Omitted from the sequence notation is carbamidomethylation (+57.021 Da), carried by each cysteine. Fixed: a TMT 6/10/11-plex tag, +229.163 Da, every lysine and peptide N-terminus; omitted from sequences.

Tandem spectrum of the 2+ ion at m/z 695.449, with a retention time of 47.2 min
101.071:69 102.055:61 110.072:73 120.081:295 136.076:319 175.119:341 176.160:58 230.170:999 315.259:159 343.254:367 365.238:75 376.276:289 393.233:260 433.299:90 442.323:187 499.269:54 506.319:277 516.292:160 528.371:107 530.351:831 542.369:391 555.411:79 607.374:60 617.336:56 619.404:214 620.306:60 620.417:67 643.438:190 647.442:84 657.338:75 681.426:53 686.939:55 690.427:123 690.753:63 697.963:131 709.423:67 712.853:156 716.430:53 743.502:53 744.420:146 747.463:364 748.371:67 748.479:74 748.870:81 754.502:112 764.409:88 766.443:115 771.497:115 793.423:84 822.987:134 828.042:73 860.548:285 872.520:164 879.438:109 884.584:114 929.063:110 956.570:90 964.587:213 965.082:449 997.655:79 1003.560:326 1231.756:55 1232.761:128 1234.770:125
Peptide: YLLQLPGK
Est. probability: 99%
Other contenders: none found
PTMs: only the fixed ones
Calculated mass: 1388.8797 Da
Bonds covered: 7 of 7
Species: Rattus norvegicus
Neutral mass: 1388.883 Da
Identified fragments: 101.071 (Q immonium) | 136.076 (Y immonium) | 230.170 (tag ion) | 365.238 (a1) | 376.276 (y1) | 393.233 (b1) | 433.299 (y2) | 506.319 (b2) | 530.351 (y3) | 619.404 (b3) | 643.438 (y4) | 686.939 (parent-NH3^2+) | 747.463 (b4) | 771.497 (y5) | 860.548 (b5) | 884.584 (y6) | 997.655 (y7)

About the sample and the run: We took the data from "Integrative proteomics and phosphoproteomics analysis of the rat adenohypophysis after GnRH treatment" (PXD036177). Organism: Rattus norvegicus. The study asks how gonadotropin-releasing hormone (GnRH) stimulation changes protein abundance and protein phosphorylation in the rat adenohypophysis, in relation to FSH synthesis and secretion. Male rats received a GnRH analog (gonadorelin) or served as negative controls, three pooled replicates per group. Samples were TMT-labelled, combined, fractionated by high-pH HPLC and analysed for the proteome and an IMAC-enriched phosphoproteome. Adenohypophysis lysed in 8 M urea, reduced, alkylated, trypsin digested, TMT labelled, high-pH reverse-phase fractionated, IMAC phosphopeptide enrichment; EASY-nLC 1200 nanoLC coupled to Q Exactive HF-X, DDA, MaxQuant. Conditions of this sample: material: adenohypophysis; multiplexed conditions: negative control and GnRH (gonadorelin) treated. Peptides were generated by digestion with trypsin. Note that fragmentation was by HCD.